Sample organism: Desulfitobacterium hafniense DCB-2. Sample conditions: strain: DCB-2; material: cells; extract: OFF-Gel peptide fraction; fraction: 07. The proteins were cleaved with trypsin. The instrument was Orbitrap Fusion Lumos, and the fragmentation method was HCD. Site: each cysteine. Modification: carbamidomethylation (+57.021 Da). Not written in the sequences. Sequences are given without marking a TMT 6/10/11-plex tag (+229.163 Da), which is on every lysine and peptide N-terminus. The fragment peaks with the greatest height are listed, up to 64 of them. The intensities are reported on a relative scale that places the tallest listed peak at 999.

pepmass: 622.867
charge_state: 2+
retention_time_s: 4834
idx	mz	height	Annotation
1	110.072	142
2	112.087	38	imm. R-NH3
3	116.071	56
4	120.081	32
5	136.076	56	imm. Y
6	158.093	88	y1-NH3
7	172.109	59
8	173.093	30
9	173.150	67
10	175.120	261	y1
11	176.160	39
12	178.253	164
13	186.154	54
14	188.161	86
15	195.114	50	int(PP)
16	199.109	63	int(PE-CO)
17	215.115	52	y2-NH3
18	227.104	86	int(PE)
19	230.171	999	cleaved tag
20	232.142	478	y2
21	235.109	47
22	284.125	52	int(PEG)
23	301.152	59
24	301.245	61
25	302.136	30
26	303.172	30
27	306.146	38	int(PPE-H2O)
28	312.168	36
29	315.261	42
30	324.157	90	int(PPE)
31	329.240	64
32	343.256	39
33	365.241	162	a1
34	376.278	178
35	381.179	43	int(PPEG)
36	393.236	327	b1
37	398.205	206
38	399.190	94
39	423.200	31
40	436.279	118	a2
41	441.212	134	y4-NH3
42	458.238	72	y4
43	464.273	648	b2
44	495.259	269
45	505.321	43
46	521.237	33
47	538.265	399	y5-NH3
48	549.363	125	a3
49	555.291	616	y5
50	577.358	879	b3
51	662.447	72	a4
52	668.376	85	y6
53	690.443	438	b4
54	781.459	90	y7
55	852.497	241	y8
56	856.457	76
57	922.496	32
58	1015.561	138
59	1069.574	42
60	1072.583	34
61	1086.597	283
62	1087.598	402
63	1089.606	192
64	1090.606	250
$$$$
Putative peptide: YALIPPEGR
Probability: 99%
Modifications: only the fixed ones | Molecular formula: C55[13C]4H94N13[15N]O15 | Bonds covered: 7 of 8 | Protein's organism: Desulfitobacterium hafniense | Order not shown by the fragments: P6-E7